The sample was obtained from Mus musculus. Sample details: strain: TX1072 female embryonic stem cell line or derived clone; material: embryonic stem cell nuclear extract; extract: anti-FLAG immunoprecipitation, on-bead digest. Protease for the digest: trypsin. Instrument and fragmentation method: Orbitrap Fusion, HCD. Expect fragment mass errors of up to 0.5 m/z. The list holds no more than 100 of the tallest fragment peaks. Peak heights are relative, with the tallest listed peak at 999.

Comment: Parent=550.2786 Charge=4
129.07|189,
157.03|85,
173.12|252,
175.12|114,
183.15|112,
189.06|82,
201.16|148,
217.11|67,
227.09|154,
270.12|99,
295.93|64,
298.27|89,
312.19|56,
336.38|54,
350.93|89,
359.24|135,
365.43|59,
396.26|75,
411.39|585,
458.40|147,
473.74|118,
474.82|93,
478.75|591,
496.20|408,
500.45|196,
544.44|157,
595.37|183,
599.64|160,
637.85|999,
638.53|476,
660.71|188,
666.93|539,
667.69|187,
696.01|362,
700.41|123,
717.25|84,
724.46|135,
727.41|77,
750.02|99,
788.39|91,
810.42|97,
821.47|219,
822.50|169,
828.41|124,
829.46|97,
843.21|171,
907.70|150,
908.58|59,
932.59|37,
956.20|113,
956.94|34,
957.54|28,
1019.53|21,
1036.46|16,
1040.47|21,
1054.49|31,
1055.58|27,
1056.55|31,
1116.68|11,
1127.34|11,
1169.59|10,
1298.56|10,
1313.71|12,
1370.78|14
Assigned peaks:
y17^3+ 637.85
y18^3+ 666.93
b5-18 496.20
y19^3+ 696.01
a2 173.12
y13^3+ 500.45
y15^2+ 843.21
y9^2+ 544.44
y16^2+ 907.70
b2 201.16
y4 458.40
y3 359.24
b8 828.41
y6 or b7 700.41
y1 175.12
y17^2+ 956.20
b2-18 183.15
b3-18 270.12
b14^2+ or y13^2+ 750.02
b8-18 810.42
y6^2+ or b7^2+ 350.93
y1-18 157.03
y12 1370.78
y11 1313.71
Leading candidate: LSSPEADKGPEEEENKVLAR, probability 99%
Monoisotopic mass: 2197.0863 Da
Precursor error: -0.4 ppm
Bond coverage: 12 of 19
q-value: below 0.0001
Precursor neutral mass: 2197.085 Da
Order not shown by the fragments: A6-D7, P10-E11, E12-K16, L18-A19